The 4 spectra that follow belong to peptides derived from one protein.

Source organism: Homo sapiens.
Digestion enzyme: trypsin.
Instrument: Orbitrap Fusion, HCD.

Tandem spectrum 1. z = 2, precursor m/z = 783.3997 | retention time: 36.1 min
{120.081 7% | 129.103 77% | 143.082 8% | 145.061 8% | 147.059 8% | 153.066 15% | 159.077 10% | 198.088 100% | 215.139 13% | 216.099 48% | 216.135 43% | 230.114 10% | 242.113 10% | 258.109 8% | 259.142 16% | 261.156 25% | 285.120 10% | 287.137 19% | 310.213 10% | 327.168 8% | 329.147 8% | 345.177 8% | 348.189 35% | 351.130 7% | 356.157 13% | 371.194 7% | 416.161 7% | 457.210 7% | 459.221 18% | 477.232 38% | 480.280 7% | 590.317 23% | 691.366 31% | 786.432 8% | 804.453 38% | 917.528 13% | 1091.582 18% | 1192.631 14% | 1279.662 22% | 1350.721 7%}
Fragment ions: AA internal = 143.082; b2 = 145.061; SA internal = 159.077; b3-18 = 198.088; LT internal = 215.139; b3 = 216.099; SK internal = 216.135; SAA internal = 230.114; a4 = 259.142; y2 = 261.156; b4 = 287.137; ESK-18 internal = 327.168; ESK internal = 345.177; y3 = 348.189; b5-18 = 356.157; b6-18 = 457.210; y4-18 = 459.221; y4 = 477.232; y5 = 590.317; y6 = 691.366; y7-18 = 786.432; y7 = 804.453; y8 = 917.528; y9 = 1091.582; y10 = 1192.631; y11 = 1279.662
Suggested sequence: GSAASTC(pam)ILTIESKN
Probability correct: 99%

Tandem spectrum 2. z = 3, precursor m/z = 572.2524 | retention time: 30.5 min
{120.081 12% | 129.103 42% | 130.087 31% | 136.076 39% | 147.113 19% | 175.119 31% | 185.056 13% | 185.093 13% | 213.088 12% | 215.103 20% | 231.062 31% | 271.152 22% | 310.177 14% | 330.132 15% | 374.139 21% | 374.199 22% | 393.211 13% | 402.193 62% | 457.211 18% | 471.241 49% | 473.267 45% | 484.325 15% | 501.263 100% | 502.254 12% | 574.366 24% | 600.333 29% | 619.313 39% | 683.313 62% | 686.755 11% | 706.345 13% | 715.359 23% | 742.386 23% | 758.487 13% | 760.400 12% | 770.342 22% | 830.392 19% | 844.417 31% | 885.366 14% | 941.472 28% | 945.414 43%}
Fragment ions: y1-18 = 129.103; y1-17 = 130.087; Y immonium = 136.076; y1 = 147.113; SP internal = 185.093; VD internal = 215.103; DD internal = 231.062; b2 = 271.152; y2 = 310.177; VDD internal = 330.132; PEM(ox) internal = 374.139; a3 = 374.199; b3 = 402.193; y3 = 457.211; a4 = 473.267; b4 = 501.263; b5 = 600.333; y5-64 = 619.313; y5 = 683.313; y6-64 = 706.345; b6 = 715.359; y6 = 770.342; b7 = 830.392; y7 = 885.366; b8 = 945.414
Suggested sequence: RNMVVDDDSPEM(ox)YK
Probability correct: 99%

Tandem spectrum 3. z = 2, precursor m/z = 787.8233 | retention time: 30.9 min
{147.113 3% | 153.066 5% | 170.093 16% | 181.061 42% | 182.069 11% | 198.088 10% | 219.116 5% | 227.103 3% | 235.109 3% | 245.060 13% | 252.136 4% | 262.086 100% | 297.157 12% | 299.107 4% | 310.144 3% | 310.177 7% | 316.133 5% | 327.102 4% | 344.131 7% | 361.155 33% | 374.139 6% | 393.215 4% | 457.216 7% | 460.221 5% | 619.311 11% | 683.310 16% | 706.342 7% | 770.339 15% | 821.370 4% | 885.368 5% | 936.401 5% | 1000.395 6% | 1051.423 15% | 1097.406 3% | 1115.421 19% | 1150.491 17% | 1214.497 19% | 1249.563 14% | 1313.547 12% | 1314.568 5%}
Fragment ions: y1 = 147.113; b2-64 = 198.088; PE internal = 227.103; b2-17 = 245.060; b2 = 262.086; b3-64 = 297.157; y2 = 310.177; b3-17 = 344.131; b3 = 361.155; PEM(ox) internal = 374.139; y3-64 = 393.215; y3 = 457.216; b4 = 460.221; y5-64 = 619.311; y5 = 683.310; y6-64 = 706.342; y6 = 770.339; y7-64 = 821.370; y7 = 885.368; y8-64 = 936.401; y8 = 1000.395; y9-64 = 1051.423; y9-18 = 1097.406; y9 = 1115.421; y10-64 = 1150.491; y10 = 1214.497; y11-64 = 1249.563; y11 = 1313.547
Suggested sequence: NM(ox)VVDDDSPEM(ox)YK
Probability correct: 99%

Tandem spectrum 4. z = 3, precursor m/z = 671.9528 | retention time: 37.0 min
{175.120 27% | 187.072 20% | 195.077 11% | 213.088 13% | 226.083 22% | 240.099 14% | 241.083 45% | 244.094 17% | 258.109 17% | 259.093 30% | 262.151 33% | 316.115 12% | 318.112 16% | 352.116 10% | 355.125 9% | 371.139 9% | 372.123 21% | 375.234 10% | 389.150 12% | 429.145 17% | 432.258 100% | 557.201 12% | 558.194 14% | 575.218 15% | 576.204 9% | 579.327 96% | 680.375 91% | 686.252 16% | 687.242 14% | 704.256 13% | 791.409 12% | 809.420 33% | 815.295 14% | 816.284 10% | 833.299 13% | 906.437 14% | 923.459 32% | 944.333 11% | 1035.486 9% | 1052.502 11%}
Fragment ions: y1 = 175.120; GE internal = 187.072; EN-18 internal = 226.083; b2-18 = 240.099; b2-17 = 241.083; EN internal = 244.094; b2 = 258.109; EE internal = 259.093; y2 = 262.151; GEE internal = 316.115; EMG internal = 318.112; b3-18 = 371.139; b3-17 = 372.123; y3 = 375.234; b3 = 389.150; b4-17 = 429.145; y4 = 432.258; b5-18 = 557.201; b5 = 575.218; y5 = 579.327; y6 = 680.375; b6-18 = 686.252; b6 = 704.256; y7-18 = 791.409; y7 = 809.420; b7-18 = 815.295; b7 = 833.299; y8-17 = 906.437; y8 = 923.459; b8-18 = 944.333; y9-17 = 1035.486; y9 = 1052.502
Suggested sequence: QEMGEEEEENETFGLSR
Probability correct: 99%

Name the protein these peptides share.
Nexilin (NEXN, Q0ZGT2).

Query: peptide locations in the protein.
RNMVVDDDSPEMYK (349-362), NMVVDDDSPEMYK (350-362), QEMGEEEEENETFGLSR (413-429), GSAASTCILTIESKN (661-675).

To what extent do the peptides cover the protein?
46 out of 675 residues (7%).